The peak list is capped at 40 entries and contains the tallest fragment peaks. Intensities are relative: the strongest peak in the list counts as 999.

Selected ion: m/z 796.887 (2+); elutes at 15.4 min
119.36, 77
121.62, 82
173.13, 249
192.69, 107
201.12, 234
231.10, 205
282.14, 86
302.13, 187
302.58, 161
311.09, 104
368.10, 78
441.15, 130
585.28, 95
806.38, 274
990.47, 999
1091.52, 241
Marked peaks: y8 806.38 | y10 +PS 990.47 | y11 +T 1091.52 | b2 +TV 201.12 | b6-H2O 585.28 | a2 173.13 | internal TE 231.10 | internal PSP 282.14 | internal TEA 302.13
Leading candidate: TVTEATPSPSASTESK, probability 90%
Theoretical neutral mass: 1591.7577 Da
Bonds covered: 4 of 15
Source protein: RRM domain-containing protein (ASPBRDRAFT_59357, A0A1L9U5H6)
Protein's organism: Aspergillus brasiliensis
Neutral mass: 1591.759 Da

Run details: organism=Aspergillus brasiliensis CBS 101740. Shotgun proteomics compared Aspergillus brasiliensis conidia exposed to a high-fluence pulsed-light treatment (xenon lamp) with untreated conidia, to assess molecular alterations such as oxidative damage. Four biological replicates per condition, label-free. Sample conditions: strain: CBS 101740; material: conidia; treatment: pulsed light; dose: 1.24 J/cm2. Enzyme used for proteolysis: trypsin. The instrument was Q Exactive HF.